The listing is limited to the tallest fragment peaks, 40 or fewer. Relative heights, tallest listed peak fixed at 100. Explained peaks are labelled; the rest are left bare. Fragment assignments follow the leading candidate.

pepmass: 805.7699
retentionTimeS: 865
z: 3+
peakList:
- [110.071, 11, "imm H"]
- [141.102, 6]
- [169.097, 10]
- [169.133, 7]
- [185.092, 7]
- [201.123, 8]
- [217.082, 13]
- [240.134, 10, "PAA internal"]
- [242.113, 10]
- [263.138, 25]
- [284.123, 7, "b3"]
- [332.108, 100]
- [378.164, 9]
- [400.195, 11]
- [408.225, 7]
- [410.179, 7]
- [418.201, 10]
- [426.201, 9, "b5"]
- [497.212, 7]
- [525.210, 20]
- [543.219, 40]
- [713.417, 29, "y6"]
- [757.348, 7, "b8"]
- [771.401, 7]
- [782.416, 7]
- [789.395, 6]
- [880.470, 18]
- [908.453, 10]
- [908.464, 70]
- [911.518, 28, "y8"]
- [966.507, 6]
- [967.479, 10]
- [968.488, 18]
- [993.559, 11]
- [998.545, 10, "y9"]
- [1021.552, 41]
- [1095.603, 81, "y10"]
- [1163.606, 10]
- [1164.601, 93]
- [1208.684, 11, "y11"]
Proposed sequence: ADPAALM(ox)ASLHLLPSPTPNLEIK
How sure: 0.90
Modifications: oxidation on M7; Theoretical neutral mass: 2414.2879 Da; Precursor error: -0.0 ppm; Matched intensity: 25%; Backbone bonds with an ion: 8 of 22; Observed mass: 2414.288 Da

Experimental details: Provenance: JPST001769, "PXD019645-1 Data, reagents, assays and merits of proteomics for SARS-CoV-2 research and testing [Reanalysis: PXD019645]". Digest: trypsin. Mass spectrometer used: Orbitrap Fusion Lumos.